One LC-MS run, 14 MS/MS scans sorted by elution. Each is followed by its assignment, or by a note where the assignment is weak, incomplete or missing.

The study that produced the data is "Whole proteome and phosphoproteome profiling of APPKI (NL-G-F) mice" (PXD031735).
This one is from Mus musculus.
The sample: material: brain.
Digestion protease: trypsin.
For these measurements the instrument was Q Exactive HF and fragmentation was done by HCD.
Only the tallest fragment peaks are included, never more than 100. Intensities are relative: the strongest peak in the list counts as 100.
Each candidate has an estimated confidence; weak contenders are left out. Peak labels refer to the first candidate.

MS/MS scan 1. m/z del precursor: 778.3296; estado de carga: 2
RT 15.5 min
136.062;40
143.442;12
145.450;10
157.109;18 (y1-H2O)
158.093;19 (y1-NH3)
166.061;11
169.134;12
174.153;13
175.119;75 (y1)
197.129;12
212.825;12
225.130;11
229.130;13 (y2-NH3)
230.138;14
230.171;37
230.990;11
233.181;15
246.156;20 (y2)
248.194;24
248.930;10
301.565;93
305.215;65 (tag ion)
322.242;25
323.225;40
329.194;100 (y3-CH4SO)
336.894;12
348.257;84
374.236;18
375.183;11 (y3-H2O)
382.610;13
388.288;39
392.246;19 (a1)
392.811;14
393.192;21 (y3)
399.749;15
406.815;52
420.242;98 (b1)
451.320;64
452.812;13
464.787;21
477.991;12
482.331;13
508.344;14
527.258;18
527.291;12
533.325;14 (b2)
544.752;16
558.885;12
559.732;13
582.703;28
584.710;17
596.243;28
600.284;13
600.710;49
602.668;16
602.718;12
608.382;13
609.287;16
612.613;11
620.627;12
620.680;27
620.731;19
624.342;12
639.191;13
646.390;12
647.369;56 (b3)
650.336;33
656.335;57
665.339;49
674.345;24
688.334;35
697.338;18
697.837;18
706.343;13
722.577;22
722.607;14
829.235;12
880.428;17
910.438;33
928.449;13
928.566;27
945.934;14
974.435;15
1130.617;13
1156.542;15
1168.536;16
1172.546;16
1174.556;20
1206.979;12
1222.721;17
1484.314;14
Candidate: [TMTpro]-DLNS[Phospho]SM[Oxidation]DM[Oxidation]AR (prob. 0.55) / [TMTpro]-DLNSS[Phospho]M[Oxidation]DM[Oxidation]AR (prob. 0.45)

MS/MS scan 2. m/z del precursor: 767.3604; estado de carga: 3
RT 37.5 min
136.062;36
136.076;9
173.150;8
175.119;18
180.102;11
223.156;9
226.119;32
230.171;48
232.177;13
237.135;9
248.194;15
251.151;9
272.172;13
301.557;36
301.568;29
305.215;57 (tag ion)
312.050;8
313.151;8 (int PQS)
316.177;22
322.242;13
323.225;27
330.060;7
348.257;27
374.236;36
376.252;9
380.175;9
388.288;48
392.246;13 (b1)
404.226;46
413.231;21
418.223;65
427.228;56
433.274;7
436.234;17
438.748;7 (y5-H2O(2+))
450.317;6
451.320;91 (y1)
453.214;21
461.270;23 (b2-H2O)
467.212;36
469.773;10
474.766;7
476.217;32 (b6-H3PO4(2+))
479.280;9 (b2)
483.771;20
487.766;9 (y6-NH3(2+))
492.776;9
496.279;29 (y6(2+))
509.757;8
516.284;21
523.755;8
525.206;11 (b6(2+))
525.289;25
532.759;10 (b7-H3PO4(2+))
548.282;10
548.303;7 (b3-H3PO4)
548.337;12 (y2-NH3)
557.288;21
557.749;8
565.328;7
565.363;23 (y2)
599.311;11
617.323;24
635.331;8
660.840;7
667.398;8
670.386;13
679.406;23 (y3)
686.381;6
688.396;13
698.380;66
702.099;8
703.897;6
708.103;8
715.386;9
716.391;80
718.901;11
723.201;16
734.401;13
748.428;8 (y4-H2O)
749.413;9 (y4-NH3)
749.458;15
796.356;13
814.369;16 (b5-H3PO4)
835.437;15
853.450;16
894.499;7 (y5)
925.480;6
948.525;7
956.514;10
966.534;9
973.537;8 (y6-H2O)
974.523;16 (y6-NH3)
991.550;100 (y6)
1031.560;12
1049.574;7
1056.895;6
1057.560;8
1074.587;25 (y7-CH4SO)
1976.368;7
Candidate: [TMTpro]-SSS[Phospho]S[Phospho]VHLM[Oxidation]PQSNNK[TMTpro] (prob. 0.95)

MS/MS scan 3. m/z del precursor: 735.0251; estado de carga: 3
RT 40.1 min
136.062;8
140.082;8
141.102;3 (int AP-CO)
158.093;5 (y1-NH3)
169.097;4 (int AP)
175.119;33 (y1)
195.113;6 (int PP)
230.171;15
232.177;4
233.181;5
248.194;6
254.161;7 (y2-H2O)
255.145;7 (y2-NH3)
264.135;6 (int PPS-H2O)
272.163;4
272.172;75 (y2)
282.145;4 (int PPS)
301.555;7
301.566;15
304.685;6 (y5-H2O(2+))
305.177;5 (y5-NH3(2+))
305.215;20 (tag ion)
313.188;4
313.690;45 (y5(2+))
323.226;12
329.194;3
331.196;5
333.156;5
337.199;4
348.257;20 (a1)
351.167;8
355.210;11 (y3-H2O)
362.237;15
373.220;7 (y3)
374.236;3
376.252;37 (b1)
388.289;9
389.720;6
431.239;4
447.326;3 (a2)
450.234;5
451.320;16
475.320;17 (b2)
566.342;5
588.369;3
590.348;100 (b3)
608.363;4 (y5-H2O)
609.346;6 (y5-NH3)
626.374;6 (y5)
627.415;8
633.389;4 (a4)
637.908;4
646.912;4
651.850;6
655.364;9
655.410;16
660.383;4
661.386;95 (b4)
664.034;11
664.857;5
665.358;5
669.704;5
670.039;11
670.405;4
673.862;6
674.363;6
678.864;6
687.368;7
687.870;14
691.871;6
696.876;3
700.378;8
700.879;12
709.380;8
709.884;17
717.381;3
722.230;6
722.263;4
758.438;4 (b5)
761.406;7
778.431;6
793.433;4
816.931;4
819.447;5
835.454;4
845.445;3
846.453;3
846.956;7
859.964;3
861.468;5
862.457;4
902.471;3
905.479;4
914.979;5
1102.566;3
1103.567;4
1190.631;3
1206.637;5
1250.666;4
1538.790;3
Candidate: [TMTpro]-AVDAPPSSVTS[Phospho]T[Phospho]PRTPR (prob. 0.30) / [TMTpro]-AVDAPPS[Phospho]SVTST[Phospho]PRTPR (prob. 0.25) / [TMTpro]-AVDAPPSS[Phospho]VTST[Phospho]PRTPR (prob. 0.25) / [TMTpro]-AVDAPPSSVT[Phospho]ST[Phospho]PRTPR (prob. 0.15)

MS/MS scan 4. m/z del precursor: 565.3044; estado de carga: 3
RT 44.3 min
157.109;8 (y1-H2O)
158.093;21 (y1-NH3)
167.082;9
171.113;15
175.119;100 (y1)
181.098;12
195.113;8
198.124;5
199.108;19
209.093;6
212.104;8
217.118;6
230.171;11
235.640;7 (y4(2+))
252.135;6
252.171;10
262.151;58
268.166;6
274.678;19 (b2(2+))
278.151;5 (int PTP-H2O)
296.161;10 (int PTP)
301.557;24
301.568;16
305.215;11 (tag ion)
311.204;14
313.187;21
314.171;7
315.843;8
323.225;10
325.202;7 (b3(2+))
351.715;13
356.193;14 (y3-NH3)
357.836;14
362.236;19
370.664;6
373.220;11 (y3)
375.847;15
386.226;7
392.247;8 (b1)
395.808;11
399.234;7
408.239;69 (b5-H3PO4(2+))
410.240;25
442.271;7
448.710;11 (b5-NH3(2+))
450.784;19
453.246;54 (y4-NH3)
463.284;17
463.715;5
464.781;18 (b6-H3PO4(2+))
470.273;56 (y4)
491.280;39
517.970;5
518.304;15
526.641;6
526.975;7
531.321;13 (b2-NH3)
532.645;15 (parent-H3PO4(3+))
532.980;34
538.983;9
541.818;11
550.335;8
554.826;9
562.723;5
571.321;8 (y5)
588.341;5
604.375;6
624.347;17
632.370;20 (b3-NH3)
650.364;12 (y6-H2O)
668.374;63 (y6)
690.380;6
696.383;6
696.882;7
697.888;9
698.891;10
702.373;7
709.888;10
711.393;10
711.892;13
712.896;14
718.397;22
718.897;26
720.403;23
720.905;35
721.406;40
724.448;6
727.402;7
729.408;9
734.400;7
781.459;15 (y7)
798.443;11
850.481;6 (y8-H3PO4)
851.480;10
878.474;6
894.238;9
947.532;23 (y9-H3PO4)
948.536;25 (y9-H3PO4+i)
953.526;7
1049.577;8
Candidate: [TMTpro]-SRTPS[Phospho]LPTPPTR (prob. 0.99)

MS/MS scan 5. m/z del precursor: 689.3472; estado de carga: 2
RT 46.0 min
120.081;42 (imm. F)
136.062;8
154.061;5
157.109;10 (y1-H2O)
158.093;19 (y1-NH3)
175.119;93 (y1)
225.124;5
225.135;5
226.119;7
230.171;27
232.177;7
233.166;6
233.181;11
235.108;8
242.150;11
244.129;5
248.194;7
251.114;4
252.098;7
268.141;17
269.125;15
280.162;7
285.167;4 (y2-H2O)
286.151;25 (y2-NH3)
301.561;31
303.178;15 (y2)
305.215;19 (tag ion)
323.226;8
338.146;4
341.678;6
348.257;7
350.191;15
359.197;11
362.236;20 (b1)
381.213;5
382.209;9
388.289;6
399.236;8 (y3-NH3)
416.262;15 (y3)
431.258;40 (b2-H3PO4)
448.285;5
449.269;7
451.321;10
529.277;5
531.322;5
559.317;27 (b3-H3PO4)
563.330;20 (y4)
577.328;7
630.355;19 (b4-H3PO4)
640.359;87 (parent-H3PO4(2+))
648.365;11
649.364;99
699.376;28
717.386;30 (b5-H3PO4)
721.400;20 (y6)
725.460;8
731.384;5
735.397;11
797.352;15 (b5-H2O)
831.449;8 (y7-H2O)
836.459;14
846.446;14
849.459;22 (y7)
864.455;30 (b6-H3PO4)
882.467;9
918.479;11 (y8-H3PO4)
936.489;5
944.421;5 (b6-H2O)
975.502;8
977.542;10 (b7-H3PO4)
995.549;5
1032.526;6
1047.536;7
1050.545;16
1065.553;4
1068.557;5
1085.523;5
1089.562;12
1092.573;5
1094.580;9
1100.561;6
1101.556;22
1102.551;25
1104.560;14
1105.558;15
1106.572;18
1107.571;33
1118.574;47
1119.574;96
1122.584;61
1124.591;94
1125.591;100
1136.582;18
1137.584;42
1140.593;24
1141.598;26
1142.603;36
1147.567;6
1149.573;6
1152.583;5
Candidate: [TMTpro]-GS[Phospho]QASFLQR (prob. 0.98)

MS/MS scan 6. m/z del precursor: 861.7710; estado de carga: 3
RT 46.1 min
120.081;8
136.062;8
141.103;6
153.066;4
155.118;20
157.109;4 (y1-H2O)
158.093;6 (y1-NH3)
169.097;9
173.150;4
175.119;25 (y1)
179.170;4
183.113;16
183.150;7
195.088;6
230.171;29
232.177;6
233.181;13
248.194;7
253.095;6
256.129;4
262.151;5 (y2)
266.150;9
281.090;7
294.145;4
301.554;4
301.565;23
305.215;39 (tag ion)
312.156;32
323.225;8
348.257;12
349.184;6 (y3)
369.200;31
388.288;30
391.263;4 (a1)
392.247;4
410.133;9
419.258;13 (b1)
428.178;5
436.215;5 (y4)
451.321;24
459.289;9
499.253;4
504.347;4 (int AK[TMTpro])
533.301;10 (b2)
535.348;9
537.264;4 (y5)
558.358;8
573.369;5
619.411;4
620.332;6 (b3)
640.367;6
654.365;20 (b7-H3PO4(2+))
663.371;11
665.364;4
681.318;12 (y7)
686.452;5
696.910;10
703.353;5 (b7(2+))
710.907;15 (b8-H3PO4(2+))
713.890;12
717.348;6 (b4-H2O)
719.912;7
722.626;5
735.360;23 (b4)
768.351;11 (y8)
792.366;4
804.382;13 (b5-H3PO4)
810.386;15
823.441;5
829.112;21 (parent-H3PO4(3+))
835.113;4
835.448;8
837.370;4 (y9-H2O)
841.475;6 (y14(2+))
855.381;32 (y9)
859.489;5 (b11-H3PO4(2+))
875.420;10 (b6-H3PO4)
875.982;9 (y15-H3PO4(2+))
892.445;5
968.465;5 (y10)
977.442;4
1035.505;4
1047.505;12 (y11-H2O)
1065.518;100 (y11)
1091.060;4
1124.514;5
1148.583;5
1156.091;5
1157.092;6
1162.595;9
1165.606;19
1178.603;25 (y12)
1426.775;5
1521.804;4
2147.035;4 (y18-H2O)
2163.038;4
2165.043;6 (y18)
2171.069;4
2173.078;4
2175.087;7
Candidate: [TMTpro]-NNSDS[Phospho]AK[TMTpro]LPISSGSTSSSR (prob. 0.99)

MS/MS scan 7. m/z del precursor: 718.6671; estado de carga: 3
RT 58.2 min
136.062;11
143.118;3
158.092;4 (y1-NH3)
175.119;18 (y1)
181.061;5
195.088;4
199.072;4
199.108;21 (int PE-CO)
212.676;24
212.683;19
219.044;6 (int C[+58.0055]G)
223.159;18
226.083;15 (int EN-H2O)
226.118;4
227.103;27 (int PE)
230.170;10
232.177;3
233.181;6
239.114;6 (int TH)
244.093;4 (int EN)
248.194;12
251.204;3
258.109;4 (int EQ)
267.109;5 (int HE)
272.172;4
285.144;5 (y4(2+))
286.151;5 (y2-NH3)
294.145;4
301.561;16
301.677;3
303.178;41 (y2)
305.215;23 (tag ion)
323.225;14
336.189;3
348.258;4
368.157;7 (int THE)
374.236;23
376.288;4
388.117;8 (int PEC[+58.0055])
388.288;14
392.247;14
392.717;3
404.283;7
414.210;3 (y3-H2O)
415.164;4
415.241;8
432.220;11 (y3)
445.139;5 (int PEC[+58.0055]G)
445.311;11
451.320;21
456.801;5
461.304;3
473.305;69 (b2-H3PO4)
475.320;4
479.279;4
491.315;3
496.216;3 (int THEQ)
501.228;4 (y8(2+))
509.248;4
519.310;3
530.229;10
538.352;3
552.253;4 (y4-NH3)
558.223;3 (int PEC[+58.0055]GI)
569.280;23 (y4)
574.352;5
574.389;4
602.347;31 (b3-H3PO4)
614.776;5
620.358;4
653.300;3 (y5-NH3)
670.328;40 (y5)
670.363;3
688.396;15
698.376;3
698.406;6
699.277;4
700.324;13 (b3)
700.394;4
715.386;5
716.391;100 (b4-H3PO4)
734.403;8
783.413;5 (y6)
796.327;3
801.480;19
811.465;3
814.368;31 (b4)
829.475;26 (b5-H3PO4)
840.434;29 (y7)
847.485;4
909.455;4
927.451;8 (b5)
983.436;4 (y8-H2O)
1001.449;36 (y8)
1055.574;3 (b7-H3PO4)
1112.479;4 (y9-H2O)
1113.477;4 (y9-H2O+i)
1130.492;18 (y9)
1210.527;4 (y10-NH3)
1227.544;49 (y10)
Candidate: [+304.2071]-S[+79.9663]VENLPEC[+58.0055]GITHEQR (prob. 0.90)

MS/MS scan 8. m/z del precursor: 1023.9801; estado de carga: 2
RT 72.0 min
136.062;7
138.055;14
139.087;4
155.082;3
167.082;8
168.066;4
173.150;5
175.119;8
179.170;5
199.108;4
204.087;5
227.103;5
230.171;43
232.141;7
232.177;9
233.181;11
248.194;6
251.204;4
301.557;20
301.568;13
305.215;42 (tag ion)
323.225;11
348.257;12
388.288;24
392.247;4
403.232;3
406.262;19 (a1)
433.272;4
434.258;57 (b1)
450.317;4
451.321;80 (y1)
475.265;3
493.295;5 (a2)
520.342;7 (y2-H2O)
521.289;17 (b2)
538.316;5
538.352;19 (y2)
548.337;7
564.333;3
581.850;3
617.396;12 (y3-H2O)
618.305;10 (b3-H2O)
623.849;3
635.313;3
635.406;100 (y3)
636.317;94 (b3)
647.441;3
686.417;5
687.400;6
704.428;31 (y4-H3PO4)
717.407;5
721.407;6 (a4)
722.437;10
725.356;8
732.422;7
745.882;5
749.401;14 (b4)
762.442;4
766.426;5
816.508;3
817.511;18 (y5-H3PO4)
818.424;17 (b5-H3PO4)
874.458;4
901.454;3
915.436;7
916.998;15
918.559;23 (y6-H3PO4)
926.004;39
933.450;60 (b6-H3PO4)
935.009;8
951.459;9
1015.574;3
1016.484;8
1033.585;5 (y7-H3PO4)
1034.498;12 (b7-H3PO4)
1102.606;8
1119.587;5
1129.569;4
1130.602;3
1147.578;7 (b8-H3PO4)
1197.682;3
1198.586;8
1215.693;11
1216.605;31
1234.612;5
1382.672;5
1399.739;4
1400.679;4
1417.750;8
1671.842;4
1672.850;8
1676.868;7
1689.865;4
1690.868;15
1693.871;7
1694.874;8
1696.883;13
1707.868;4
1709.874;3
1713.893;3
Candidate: [TMTpro]-ESDLS[Phospho]DTLS[Phospho]PSK[TMTpro] (prob. 0.99)

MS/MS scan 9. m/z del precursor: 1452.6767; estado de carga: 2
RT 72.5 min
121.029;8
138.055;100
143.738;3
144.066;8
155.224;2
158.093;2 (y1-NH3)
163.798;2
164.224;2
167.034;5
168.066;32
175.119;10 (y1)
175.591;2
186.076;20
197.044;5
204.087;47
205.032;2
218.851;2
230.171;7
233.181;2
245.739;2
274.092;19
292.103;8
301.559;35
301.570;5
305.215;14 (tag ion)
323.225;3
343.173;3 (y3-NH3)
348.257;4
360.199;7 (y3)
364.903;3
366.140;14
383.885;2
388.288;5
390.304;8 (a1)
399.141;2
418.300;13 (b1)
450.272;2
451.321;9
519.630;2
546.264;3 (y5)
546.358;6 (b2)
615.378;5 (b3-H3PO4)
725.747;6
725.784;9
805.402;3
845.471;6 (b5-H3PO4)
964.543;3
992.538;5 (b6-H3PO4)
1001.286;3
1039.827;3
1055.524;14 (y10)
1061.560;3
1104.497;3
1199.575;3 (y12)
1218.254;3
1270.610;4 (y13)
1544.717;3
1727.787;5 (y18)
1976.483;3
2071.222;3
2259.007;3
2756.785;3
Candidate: [TMTpro]-LQS[Phospho]TEFSPSGSEAGSPGLQNGEGQR (prob. 0.90) / [TMTpro]-LQST[Phospho]EFSPSGSEAGSPGLQNGEGQR (prob. 0.10)

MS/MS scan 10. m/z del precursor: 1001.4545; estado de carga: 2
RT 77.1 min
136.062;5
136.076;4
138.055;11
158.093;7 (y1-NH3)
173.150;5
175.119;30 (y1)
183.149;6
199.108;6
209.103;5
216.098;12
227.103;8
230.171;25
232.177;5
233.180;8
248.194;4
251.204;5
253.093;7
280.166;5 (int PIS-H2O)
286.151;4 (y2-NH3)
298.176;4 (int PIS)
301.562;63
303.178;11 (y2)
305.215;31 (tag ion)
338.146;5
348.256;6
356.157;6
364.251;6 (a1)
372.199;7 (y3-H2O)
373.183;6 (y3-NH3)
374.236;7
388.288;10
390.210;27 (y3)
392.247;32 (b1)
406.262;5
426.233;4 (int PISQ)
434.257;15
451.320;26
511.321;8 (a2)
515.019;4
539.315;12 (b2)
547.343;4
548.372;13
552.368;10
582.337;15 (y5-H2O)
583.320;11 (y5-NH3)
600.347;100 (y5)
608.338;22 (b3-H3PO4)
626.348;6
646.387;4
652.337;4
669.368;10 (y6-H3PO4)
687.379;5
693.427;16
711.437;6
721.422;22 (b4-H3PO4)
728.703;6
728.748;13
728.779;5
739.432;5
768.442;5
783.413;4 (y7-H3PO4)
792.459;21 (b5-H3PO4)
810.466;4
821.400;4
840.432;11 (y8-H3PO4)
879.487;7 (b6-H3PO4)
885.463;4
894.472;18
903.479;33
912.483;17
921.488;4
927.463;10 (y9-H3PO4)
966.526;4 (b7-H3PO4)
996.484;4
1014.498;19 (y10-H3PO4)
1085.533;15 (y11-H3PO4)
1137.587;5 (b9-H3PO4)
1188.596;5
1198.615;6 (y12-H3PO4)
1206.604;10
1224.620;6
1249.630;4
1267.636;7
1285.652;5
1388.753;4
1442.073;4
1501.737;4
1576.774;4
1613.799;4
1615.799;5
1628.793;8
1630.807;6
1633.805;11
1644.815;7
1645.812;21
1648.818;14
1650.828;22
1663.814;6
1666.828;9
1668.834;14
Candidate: [TMTpro]-SFS[Phospho]LASSGNS[Phospho]PISQR (prob. 0.95)

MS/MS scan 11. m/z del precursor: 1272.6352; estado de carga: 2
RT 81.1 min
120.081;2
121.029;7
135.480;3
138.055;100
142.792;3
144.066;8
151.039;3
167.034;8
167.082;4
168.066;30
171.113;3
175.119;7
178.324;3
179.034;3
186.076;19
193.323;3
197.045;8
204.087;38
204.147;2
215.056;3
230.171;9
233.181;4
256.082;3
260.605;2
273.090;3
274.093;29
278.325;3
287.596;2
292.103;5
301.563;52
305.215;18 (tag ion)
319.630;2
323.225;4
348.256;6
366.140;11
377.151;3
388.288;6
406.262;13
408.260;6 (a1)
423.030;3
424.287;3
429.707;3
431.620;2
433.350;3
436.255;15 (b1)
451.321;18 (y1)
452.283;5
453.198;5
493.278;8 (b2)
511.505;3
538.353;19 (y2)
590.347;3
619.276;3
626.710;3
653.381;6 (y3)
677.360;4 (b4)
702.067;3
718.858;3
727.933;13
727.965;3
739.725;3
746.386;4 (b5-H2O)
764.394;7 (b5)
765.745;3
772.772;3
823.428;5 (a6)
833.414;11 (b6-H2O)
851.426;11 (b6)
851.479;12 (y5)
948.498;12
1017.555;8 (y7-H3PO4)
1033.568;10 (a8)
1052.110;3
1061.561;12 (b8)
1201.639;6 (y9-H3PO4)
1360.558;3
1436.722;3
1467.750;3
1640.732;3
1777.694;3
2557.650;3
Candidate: [TMTpro]-MGPSSSPIPSPSPS[Phospho]PTDSK[TMTpro] (prob. 0.75) / [TMTpro]-MGPSSSPIPSPS[Phospho]PSPTDSK[TMTpro] (prob. 0.15)

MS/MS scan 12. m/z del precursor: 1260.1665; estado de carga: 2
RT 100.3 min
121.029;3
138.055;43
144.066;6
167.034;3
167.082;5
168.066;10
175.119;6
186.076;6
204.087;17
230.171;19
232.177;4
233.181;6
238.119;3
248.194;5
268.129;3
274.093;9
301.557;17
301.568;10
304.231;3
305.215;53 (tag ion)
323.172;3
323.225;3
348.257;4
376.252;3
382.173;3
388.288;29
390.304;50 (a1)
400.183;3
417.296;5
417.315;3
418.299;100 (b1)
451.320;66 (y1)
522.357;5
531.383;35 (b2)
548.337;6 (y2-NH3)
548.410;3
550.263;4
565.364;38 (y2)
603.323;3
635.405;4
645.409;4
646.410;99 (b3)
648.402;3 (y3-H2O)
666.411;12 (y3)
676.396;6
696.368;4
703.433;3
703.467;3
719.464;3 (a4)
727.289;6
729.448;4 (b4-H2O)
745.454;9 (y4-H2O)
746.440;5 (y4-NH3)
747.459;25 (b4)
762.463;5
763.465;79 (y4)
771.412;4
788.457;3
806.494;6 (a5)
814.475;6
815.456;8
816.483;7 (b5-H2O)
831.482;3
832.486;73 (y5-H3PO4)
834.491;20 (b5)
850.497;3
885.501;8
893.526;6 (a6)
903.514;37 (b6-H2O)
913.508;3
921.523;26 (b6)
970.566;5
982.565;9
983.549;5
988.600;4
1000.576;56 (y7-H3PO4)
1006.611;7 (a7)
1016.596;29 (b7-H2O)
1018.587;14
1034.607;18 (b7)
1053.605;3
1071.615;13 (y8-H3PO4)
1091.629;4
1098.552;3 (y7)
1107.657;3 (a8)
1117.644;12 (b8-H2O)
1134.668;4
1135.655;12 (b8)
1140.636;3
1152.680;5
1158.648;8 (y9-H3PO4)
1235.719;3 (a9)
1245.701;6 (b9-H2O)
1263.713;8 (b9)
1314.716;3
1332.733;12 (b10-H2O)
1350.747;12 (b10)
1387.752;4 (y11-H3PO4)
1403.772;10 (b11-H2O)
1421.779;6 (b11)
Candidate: [TMTpro]-ILDTSSLTQSAPAS[Phospho]PTNK[TMTpro] (prob. 0.99)

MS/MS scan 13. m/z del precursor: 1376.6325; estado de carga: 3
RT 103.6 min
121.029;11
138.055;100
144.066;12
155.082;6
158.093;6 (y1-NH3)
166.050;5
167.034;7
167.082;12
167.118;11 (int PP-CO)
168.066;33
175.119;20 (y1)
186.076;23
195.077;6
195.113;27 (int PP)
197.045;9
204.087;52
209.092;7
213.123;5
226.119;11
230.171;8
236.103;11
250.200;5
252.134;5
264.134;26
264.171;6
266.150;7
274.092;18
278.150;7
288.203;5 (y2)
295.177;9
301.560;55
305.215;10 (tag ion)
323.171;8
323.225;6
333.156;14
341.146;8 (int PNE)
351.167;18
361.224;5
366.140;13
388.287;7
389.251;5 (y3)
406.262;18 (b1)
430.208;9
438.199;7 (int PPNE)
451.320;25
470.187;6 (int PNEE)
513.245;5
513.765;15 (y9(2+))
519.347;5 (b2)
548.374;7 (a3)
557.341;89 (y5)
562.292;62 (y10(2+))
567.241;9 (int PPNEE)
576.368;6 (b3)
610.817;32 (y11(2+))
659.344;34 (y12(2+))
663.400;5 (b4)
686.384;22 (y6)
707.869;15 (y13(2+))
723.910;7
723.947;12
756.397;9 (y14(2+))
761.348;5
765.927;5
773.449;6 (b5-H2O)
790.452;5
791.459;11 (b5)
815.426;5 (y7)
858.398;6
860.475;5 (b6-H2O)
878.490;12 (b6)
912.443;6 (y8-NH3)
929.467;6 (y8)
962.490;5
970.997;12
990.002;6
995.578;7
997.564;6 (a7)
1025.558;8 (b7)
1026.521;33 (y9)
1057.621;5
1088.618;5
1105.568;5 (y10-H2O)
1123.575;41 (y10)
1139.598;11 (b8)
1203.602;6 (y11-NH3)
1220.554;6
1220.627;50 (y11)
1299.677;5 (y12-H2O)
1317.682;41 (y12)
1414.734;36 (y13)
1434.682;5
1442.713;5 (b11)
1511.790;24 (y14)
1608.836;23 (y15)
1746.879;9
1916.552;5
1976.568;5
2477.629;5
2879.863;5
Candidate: [TMTpro]-TLGSQSFNTSDSTM[Oxidation]LT[Phospho]PPSS[Phospho]PPPPPPPNEEPATLR (prob. 0.25) / [TMTpro]-TLGSQSFNTSDS[Phospho]TM[Oxidation]LTPPSS[Phospho]PPPPPPPNEEPATLR (prob. 0.15) / [TMTpro]-TLGSQSFNTSDS[Phospho]TM[Oxidation]LT[Phospho]PPSSPPPPPPPNEEPATLR (prob. 0.10) / [TMTpro]-TLGSQSFNTSDSTM[Oxidation]LTPPS[Phospho]S[Phospho]PPPPPPPNEEPATLR (prob. 0.10)

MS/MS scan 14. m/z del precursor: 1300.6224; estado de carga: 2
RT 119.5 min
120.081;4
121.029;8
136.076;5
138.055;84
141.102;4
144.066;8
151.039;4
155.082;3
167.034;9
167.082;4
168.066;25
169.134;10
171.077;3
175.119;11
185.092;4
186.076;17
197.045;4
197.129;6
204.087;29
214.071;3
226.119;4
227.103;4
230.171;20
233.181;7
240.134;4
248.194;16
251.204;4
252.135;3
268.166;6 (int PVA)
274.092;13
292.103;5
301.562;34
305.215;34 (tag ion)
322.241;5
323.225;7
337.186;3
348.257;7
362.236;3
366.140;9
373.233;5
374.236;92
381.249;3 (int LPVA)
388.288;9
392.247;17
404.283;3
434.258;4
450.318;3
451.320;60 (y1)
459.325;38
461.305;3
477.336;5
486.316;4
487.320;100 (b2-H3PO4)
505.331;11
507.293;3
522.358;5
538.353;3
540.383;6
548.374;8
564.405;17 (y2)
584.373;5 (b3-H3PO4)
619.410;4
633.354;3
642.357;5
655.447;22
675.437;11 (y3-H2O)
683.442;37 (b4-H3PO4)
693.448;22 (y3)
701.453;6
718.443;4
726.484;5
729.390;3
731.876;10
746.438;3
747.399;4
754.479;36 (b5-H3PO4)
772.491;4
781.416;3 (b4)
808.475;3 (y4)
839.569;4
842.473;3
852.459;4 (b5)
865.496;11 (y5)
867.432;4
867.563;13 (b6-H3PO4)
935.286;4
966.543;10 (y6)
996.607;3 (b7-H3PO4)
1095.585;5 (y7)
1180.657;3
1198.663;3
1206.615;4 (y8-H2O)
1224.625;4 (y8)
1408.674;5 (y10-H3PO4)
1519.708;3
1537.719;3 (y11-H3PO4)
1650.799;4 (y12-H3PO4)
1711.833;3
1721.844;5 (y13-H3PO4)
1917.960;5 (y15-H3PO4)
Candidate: [TMTpro]-S[Phospho]LPVALES[Phospho]DEETGDELK[TMTpro] (prob. 0.99)